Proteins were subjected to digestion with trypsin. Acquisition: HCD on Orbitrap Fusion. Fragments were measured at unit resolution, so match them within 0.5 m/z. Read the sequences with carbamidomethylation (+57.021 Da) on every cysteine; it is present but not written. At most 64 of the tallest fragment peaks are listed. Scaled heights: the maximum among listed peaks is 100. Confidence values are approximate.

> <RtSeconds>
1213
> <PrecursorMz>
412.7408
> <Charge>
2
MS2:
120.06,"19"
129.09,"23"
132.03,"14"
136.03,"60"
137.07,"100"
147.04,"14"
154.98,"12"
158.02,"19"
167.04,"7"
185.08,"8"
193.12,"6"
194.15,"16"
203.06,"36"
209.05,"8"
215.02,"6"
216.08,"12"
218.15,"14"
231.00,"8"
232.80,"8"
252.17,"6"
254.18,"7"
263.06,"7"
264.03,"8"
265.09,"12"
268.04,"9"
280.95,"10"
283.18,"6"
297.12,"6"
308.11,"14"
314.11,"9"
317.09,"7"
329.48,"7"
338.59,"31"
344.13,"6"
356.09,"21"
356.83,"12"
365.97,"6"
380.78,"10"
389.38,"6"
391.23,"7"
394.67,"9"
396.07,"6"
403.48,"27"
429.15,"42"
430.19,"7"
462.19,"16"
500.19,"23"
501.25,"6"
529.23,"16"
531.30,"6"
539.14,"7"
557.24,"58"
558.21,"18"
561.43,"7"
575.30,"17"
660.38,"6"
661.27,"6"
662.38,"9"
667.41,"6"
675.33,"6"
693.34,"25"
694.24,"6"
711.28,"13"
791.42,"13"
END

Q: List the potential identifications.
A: R[Label:13C(6)15N(4)]FDAGK[Label:13C(6)15N(2)]I
Assignment confidence: near certain, 99%
Other contenders: none

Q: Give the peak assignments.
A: 557.24 (b5+), 429.15 (b3+), 693.34 (b6+), 500.19 (b4+), 120.06 (imm(F)), 558.21 (b5+ M+1), 529.23 (a5+), 132.03 (y1+), 314.11 (b2+), 268.04 (y2+), 539.14 (b5-H2O+), 430.19 (b3+ M+1), 297.12 (b2-NH3+), 675.33 (b6-H2O+), 501.25 (b4+ M+1), 694.24 (b6+ M+1)

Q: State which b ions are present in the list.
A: b2, b3, b4, b5 and b6.